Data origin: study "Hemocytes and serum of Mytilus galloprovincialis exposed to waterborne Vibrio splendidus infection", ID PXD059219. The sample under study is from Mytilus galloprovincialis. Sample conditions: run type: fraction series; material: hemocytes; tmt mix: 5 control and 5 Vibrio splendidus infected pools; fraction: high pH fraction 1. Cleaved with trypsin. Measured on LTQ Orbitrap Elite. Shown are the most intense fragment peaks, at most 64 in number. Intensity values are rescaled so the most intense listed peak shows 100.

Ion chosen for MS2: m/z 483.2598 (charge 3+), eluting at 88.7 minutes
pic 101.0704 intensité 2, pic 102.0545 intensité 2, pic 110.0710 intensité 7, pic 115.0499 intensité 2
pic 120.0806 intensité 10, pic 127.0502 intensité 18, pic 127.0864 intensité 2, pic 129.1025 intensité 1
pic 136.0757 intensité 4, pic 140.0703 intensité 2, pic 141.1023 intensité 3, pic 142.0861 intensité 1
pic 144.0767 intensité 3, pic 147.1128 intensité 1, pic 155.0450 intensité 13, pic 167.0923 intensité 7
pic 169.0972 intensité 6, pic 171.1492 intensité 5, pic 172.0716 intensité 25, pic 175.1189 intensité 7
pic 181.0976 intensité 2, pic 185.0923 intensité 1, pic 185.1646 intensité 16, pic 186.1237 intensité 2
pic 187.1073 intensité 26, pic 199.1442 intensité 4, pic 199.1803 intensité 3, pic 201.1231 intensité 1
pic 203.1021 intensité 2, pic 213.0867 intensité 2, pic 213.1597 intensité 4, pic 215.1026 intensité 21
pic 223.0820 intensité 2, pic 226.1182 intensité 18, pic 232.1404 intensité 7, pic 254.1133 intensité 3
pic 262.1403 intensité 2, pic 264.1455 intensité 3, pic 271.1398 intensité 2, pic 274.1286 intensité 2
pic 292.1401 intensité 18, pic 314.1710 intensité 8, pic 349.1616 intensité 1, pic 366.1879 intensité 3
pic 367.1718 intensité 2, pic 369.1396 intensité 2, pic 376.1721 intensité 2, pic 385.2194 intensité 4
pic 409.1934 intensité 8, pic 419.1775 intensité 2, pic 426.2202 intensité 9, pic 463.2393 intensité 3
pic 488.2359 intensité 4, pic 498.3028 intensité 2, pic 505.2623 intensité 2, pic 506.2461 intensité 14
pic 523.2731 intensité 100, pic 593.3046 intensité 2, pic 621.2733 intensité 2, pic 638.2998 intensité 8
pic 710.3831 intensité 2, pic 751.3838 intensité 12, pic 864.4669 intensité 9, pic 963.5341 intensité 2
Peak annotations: imm H (110.07), a2 (144.08), b2-NH3 (155.05), int VV-CO (171.15), b2 (172.07), y1 (175.12), int DP-CO (185.09), int VI-CO (185.16), int VD-CO (187.11), int VV (199.14), int DP (213.09), int VI (213.16), int VD (215.10), y2 (232.14), b3-NH3 (254.11), y4(2+) (262.14), int PH(cam)-CO (264.15), b3 (271.14), int PH(cam) (292.14), int VDV (314.17), int PH(cam)G (349.16), b4-NH3 (369.14), y3-NH3 (409.19), y3 (426.22), y4-H2O (505.26), y4-NH3 (506.25), y4 (523.27), y5-NH3 (621.27), y5 (638.30), y6 (751.38), y7 (864.47), y8 (963.53)
Suggested sequence: GNVDVVILDPH(cam)GR
Confidence: 90%
Alternatives: none
Modified residues: carbamidomethylation on H11
Share of listed intensity explained: 74%
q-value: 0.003
Taxon: Mytilus galloprovincialis
Measured neutral mass: 1446.758 Da